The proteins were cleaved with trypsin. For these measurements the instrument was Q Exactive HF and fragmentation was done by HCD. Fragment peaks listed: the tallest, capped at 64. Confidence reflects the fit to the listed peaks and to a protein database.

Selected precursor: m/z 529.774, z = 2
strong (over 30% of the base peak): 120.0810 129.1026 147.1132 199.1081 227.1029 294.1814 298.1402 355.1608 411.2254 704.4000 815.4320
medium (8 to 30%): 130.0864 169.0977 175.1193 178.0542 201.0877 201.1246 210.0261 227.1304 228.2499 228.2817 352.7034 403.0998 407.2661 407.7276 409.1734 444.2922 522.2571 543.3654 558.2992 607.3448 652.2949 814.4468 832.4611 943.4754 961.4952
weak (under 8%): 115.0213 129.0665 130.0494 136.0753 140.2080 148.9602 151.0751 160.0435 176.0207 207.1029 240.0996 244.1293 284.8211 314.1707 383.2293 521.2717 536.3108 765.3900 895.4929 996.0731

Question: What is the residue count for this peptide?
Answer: The peptide is 9 residues long.

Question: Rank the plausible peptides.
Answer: PEQPAELFK, probability 0.90

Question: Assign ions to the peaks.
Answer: y1 147.1132; y2 294.1814; y3 407.2661; y4 536.3108; y5 607.3448; y6 704.4000; y6^2+ 352.7034; y7 832.4611; y8 961.4952; b2 227.1029; b3 355.1608; b6 652.2949; y1-H2O 129.1026; y1-NH3 130.0864; y7-H2O 814.4468; y7-NH3 815.4320; y7-H2O^2+ 407.7276; a2 199.1081; precursor-NH3^2+ 521.2717; int(PA) 169.0977; int(AE) 201.0877; int(PAE) 298.1402; int(AEL) 314.1707; int(PAEL) 411.2254; F immonium 120.0810

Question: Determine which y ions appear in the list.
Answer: y1, y2, y3, y4, y5, y6, y7 and y8.

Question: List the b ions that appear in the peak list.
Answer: b2, b3 and b6.